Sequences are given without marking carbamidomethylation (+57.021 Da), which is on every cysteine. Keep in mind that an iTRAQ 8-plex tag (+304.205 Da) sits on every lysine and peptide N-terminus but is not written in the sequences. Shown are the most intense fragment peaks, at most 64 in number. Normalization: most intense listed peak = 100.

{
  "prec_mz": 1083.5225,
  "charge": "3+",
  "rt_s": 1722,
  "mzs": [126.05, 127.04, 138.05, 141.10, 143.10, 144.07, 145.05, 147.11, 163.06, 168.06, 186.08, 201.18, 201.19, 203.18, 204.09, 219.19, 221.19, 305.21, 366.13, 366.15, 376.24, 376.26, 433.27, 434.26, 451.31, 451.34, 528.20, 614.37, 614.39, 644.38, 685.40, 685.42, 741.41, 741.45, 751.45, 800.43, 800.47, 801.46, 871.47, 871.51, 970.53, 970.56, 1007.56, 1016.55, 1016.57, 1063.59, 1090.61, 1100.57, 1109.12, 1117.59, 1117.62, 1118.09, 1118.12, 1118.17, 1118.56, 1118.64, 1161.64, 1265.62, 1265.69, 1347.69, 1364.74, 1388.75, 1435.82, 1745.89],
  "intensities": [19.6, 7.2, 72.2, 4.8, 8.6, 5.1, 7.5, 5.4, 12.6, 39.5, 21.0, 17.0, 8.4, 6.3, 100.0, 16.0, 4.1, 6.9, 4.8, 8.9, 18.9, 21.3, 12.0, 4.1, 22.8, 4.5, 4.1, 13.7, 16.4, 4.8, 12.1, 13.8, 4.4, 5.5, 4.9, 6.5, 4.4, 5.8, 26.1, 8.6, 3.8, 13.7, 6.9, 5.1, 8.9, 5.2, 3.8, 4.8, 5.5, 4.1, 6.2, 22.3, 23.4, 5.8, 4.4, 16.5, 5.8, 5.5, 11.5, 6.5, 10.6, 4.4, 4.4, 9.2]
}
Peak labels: {"y1 +K": 451.31, "y2 +Y": 614.39, "y3 +A": 685.42, "y5 +AD": 871.47, "y6 +V": 970.56, "y7 +F": 1117.62, "y10 +GTL": 1388.75, "y12++ +PN": 800.43, "b2 +AG": 433.27, "b4 +PN": 644.38, "b9": 1161.64, "HexNAc fragment oxonium": 138.05, "HexNAc fragment oxonium": 144.07, "HexNAc-2H2O oxonium": 168.06, "HexNAc-H2O oxonium": 186.08, "HexNAc oxonium": 204.09, "HexHexNAc oxonium": 366.15, "Hex2HexNAc oxonium": 528.20, "Y0++": 1016.57, "Y1++": 1118.12}
Assignment: AGPN[Glycan:HexNAc2Hex5]GTLFVADAYK
Chance of being right: 90%
Elemental formula: C125[13C]14H222N24[15N]2O61
Calculated mass: 3247.5479 Da
Mass error: -0.7 ppm
Cleavages seen: 8 of 13
Protein match: Adipocyte plasma membrane-associated protein (APMAP, A0ABI7VY13)
Position in protein: 228-241

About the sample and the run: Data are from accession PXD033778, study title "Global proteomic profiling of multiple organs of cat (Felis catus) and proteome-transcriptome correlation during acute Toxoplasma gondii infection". Organism: Felis catus. Proteolytic enzyme: trypsin. Mass spectrometer used: TripleTOF 5600.